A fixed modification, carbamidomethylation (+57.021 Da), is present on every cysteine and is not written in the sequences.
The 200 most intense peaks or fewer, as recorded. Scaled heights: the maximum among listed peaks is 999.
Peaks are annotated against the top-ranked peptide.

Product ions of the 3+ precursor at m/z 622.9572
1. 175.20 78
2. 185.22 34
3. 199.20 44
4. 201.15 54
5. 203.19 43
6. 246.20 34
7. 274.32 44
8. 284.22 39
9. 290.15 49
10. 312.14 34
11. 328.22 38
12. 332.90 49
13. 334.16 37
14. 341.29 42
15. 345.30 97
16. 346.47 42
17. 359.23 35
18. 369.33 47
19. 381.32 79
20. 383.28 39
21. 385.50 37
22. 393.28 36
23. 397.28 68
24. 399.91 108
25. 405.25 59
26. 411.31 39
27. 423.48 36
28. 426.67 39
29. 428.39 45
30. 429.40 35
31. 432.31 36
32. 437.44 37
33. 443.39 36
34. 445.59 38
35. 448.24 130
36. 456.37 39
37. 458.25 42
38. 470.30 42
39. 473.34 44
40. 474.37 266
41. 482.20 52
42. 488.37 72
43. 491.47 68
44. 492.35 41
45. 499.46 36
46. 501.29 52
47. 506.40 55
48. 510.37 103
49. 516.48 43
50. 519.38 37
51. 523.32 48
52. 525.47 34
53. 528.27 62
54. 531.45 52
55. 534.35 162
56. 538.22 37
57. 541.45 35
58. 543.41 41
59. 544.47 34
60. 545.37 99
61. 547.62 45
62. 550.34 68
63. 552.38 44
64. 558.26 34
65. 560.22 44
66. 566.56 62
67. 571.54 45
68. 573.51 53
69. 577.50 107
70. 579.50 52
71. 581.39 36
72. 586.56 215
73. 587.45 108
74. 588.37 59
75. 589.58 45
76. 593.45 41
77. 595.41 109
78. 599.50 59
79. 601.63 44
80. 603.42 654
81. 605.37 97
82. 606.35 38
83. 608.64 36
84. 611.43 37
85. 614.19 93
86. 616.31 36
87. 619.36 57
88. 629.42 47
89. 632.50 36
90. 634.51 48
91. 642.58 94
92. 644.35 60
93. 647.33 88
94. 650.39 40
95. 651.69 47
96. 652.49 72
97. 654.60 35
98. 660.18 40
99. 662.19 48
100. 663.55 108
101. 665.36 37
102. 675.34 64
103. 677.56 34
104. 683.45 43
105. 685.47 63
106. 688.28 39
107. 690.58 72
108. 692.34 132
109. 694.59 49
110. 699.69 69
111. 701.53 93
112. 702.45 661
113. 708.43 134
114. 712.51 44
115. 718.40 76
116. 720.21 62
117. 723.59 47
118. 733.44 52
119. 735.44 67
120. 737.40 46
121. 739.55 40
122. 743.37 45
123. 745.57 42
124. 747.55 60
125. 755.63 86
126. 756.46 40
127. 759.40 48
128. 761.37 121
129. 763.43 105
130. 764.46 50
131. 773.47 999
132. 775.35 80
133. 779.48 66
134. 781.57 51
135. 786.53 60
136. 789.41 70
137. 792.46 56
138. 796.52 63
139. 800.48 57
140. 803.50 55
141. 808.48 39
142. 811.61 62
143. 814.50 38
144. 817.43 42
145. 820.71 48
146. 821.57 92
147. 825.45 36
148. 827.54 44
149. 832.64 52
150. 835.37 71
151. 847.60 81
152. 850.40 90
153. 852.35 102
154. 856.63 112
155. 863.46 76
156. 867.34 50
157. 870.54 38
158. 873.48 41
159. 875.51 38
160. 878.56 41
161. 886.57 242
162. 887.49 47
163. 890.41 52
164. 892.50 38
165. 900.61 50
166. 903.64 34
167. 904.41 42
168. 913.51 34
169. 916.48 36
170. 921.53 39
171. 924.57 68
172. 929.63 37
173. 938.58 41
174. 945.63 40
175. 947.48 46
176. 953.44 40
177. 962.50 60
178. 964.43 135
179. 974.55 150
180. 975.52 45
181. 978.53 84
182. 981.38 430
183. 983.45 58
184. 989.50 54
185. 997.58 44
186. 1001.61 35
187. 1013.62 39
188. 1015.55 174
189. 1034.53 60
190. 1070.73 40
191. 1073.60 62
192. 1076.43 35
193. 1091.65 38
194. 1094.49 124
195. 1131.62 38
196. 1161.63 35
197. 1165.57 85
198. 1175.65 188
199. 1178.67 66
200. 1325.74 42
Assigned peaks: [(274.32, "y2"), (345.30, "y3"), (474.37, "y4"), (603.42, "y5"), (702.45, "y6"), (773.47, "y7"), (886.57, "y8"), (1015.55, "y9"), (1175.65, "y10"), (203.19, "b2"), (334.16, "b3"), (448.24, "b4"), (545.37, "b5"), (692.34, "b6"), (852.35, "b7"), (981.38, "b8"), (1094.49, "b9"), (1165.57, "b10"), (701.53, "y12-18^2"), (964.43, "b8-17"), (887.49, "y8 13C")]
What it could be:
1) MAMNPFCEIAVEEAVR (0.99)
Bond coverage: 13 of 15 | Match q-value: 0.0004 | Observed mass: 1865.850 Da

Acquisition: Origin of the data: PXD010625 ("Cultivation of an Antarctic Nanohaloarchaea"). The proteins were cleaved with trypsin. Tandem mass spectra were obtained on Orbitrap Fusion Lumos. Fragment tolerance: 0.5 m/z.